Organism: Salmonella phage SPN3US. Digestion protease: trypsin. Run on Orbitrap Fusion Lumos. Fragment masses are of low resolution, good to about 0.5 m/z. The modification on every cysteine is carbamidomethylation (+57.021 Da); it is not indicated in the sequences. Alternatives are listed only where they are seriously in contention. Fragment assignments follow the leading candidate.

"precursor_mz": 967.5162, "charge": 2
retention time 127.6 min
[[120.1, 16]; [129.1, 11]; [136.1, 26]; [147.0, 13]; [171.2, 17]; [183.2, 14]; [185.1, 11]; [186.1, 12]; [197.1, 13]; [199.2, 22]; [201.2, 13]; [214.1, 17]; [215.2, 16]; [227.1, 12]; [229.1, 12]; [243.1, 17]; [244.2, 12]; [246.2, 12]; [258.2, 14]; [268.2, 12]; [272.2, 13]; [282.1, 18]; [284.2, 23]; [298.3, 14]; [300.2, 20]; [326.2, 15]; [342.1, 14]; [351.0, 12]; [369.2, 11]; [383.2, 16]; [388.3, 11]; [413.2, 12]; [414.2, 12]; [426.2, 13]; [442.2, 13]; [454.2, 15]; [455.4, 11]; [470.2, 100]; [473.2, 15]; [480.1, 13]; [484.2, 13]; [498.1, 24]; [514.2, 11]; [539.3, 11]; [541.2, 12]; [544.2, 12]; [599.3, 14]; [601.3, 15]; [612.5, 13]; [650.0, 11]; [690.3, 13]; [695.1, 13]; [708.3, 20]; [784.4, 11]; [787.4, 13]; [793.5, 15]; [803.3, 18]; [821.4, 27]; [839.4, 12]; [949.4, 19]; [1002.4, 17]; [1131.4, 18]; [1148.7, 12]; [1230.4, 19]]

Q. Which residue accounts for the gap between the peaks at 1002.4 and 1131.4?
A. The observed gap, 129.0, agrees with the residue mass of glutamate (E), 129.0.

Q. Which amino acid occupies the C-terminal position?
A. K, lysine.

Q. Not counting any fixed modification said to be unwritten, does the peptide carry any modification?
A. No modification to report.

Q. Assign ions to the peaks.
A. 147.0 y1 +K, 246.2 y2 +V, 388.3 y4 +AA, 787.4 y8, 1002.4 y10 +SQ, 1131.4 y11 +E, 1230.4 y12 +V, 199.2 b2 +VV, 300.2 b3 +T, 413.2 b4 +L, 803.3 b8, 229.1 y2-NH3, 282.1 b3-H2O, 539.3 b6-H2O, 171.2 a2, 272.2 a3, 120.1 imm(F)

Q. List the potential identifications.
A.
1) VVTLSGFVESQAQAEAAVK (99%)

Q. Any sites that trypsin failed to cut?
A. The peptide contains none.